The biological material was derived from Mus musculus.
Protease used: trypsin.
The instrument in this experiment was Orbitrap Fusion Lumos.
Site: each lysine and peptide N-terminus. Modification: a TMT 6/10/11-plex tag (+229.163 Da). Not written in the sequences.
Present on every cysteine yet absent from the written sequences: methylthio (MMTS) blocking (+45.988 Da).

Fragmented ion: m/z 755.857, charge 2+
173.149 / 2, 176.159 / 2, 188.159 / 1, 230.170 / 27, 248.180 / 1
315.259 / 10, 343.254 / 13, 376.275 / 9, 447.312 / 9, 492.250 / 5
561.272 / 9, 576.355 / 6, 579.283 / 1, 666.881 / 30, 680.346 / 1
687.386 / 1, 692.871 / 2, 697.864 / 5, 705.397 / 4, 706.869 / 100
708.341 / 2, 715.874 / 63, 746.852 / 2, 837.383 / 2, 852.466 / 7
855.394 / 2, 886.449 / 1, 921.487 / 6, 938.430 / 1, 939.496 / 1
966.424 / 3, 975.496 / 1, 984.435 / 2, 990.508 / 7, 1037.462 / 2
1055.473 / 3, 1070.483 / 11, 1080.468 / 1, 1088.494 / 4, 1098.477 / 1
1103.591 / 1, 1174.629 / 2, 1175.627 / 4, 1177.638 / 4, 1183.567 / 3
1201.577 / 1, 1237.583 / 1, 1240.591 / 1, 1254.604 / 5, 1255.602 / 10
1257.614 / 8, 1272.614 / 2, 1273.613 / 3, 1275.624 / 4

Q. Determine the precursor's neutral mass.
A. 1509.699 Da, from (m/z − 1.00728) × 2.

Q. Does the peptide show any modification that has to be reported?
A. Reportable modification: yes; phosphorylation on S3.

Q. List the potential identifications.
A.
1. ICS[Phospho]FEEAK (confident, 99%)

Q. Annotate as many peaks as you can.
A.
376.275 y1
447.312 y2
576.355 y3
705.397 y4
852.466 y5
343.254 b1
492.250 b2
687.386 y4-H2O
921.487 y6-H3PO4
1070.483 y7-H3PO4
561.272 b3-H3PO4
708.341 b4-H3PO4
837.383 b5-H3PO4
966.424 b6-H3PO4
1037.462 b7-H3PO4
315.259 a1
706.869 prec-H3PO4^2
746.852 prec-H2O^2
230.170 intact tag